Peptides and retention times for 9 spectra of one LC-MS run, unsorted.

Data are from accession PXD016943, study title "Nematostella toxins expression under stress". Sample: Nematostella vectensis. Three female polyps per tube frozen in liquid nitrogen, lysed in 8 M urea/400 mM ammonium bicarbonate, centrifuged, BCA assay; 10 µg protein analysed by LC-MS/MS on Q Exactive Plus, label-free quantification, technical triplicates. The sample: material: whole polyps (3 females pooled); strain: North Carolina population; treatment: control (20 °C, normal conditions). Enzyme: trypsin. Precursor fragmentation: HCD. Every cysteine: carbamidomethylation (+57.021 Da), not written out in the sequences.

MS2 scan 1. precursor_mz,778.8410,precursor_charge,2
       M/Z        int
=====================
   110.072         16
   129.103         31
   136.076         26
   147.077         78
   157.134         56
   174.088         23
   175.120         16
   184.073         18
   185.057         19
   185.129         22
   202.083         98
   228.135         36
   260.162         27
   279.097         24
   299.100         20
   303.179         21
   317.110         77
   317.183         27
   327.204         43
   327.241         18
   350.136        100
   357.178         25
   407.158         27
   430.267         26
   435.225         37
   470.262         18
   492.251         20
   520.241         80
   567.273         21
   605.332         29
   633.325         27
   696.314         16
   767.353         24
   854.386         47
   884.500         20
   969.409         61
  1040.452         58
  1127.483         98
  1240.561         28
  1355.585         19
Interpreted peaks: a2 (174.088) | y1 (175.120) | b2-H2O (184.073) | b2-NH3 (185.057) | b2 (202.083) | b3-H2O (299.100) | b3 (317.110) | y4 (567.273) | y5 (696.314) | y6 (767.353) | y7 (854.386) | y8 (969.409) | y9 (1040.452) | y10 (1127.483) | y11 (1240.561) | y12 (1355.585)
Proposed peptide: NSDLSADSAEFNMR (prob. 99%)
RT (min): 78.8

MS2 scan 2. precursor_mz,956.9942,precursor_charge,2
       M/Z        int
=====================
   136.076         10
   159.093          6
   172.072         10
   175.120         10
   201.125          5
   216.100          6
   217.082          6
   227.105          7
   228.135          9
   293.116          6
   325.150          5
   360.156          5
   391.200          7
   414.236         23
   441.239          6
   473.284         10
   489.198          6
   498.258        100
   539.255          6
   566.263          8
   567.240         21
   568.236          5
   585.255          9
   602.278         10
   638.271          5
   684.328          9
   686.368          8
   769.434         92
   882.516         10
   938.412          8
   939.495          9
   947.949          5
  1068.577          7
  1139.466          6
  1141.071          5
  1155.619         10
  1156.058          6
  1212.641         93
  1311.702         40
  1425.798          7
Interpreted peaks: int. GN (172.072) | y1 (175.120) | b4 (360.156) | y4 (473.284) | b5 (489.198) | b6-NH3 (585.255) | b6 (602.278) | b7-NH3 (684.328) | y7 (769.434) | y8 (882.516) | y10 (1068.577) | y11 (1155.619) | y12 (1212.641) | y13 (1311.702)
Proposed peptide: STGNELVGSGEIPQAGQIR (prob. 99%)
RT (min): 84.1

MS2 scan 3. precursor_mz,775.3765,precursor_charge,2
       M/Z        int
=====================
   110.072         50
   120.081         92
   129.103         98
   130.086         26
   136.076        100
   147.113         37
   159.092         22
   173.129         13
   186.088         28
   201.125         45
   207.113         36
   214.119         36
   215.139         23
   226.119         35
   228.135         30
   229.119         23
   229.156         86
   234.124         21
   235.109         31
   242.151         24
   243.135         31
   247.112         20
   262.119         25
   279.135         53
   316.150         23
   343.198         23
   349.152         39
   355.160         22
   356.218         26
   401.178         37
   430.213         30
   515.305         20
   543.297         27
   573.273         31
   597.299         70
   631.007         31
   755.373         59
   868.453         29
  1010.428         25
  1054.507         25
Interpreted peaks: immonium H (110.072) | immonium F (120.081) | immonium Y (136.076) | a2 (207.113) | b2 (235.109) | int. ALG (242.151) | int. ALGT (343.198) | b3 (349.152) | y4 (401.178) | y6 (597.299) | y8 (755.373) | y9 (868.453) | y11 (1054.507)
Proposed peptide: AYNFDALGTPVTSGH (prob. 99%)
RT (min): 96.0

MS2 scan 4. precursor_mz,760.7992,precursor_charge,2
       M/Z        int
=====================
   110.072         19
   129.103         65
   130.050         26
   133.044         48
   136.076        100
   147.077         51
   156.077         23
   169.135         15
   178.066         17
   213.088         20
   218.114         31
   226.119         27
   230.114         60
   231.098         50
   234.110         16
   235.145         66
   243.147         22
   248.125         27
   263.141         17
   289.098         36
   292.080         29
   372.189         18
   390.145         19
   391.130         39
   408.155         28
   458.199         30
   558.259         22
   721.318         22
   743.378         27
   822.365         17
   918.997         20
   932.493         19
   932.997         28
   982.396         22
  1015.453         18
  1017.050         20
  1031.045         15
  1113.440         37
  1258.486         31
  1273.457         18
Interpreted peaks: immonium C(cam) (133.044) | immonium Y (136.076) | b2-NH3 (226.119) | y2-H2O (230.114) | y2-NH3 (231.098) | b2 (243.147) | y2 (248.125) | int. CQ (289.098) | int. CM (292.080) | b3 (372.189) | y3-H2O (390.145) | y3-NH3 (391.130) | y3 (408.155) | b5 (558.259) | b6 (721.318) | b7 (822.365) | b8 (982.396) | b9 (1113.440)
Proposed peptide: NKEGEYTCMCQT (prob. 99%)
RT (min): 42.2

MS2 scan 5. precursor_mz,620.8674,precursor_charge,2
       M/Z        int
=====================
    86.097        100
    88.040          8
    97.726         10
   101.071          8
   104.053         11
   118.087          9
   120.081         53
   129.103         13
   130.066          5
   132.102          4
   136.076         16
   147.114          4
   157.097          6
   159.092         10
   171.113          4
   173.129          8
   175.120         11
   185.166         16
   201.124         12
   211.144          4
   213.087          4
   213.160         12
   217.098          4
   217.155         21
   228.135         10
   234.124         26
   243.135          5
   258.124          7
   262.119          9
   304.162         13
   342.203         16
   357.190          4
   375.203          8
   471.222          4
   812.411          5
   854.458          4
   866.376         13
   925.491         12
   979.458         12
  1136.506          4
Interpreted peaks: immonium L/I (86.097) | immonium D (88.040) | y1 (118.087) | a2 (185.166) | b2 (213.160) | y2 (217.155) | b3 (342.203) | b8 (854.458) | b9 (925.491)
Proposed peptide: VLEIVNADAVVV (prob. 99%)
RT (min): 122.4

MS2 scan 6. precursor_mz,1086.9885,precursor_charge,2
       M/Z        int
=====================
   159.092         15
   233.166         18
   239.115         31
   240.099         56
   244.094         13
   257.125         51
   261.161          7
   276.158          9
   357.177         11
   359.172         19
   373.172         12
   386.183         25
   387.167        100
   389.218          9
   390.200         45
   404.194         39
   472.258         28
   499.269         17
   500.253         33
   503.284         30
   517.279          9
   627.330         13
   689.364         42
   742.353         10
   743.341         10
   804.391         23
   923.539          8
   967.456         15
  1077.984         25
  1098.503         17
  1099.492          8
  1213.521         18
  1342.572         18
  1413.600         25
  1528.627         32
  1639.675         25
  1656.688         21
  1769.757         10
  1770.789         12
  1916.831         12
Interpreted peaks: immonium W (159.092) | int. FI-CO (233.166) | b2-H2O (239.115) | b2-NH3 (240.099) | int. QD (244.094) | b2 (257.125) | int. FI (261.161) | y2 (276.158) | int. IQD (357.177) | y3-NH3 (373.172) | b3-H2O (386.183) | b3-NH3 (387.167) | int. QFI (389.218) | y3 (390.200) | b3 (404.194) | b4-H2O (499.269) | b4-NH3 (500.253) | y4 (503.284) | b4 (517.279) | b5-H2O (627.330) | y5 (689.364) | b6-H2O (742.353) | b6-NH3 (743.341) | y6 (804.391) | y7 (967.456) | prec-H2O²⁺ (1077.984) | y8 (1098.503) | y9 (1213.521) | y10 (1342.572) | y11 (1413.600) | y12 (1528.627) | y13-NH3 (1639.675) | y13 (1656.688) | y14 (1769.757) | y15 (1916.831)
Proposed peptide: QQFIQDAEDMYDWLNEK (prob. 99%)
RT (min): 138.3

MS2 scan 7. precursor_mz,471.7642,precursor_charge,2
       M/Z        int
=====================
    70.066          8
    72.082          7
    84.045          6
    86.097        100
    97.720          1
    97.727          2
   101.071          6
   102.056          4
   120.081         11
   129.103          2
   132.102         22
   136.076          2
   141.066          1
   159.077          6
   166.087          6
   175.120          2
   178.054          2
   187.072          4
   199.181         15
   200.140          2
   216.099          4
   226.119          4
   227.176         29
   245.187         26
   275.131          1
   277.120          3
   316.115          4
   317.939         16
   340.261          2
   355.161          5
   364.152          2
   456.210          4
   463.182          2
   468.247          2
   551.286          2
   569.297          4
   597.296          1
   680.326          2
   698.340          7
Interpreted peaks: immonium P (70.066) | immonium E-H2O (84.045) | immonium L/I (86.097) | immonium Q (101.071) | immonium E (102.056) | y1 (132.102) | int. PQ (226.119) | y2-H2O (227.176) | y2 (245.187) | int. PQE (355.161) | b4 (456.210) | int. PQEL (468.247) | b5-H2O (551.286) | b5 (569.297) | b6-H2O (680.326) | b6 (698.340)
Proposed peptide: TPQELELL (prob. 95%)
RT (min): 111.2

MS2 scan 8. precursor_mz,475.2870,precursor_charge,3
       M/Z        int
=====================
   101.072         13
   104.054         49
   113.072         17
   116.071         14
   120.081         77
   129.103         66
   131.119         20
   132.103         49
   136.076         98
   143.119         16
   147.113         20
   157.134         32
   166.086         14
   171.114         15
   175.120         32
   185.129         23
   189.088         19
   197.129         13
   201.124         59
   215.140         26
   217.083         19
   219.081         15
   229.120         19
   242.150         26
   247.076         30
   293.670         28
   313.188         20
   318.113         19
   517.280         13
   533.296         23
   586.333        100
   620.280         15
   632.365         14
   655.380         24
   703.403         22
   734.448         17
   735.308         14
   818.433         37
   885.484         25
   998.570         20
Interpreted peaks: immonium Q (101.072) | y1 (175.120) | b2 (242.150) | y5²⁺ (293.670) | b3 (313.188) | y5 (586.333) | y8 (885.484) | y9 (998.570)
Proposed peptide: IQAILDAIPAKDR (prob. 90%)
RT (min): 77.8

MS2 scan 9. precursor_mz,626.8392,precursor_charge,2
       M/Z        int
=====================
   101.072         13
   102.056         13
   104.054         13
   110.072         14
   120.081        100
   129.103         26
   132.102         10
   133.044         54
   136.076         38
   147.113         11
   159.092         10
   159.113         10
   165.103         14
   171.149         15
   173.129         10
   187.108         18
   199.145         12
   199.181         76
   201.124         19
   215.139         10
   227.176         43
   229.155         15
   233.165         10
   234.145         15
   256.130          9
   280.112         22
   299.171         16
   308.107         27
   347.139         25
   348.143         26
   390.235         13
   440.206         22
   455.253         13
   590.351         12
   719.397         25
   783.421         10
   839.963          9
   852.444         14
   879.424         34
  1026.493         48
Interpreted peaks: immonium E (102.056) | immonium F (120.081) | y1-H2O (129.103) | immonium C(cam) (133.044) | y1 (147.113) | int. VS-CO (159.113) | int. SL-CO (173.129) | int. VS (187.108) | a2 (199.181) | int. SL (201.124) | b2 (227.176) | y2 (234.145) | int. FC-CO (280.112) | int. FC (308.107) | y4 (390.235) | y6 (590.351) | y7 (719.397) | y8 (879.424) | y9 (1026.493)
Proposed peptide: LLFCESLGVSK (prob. 99%)
RT (min): 94.9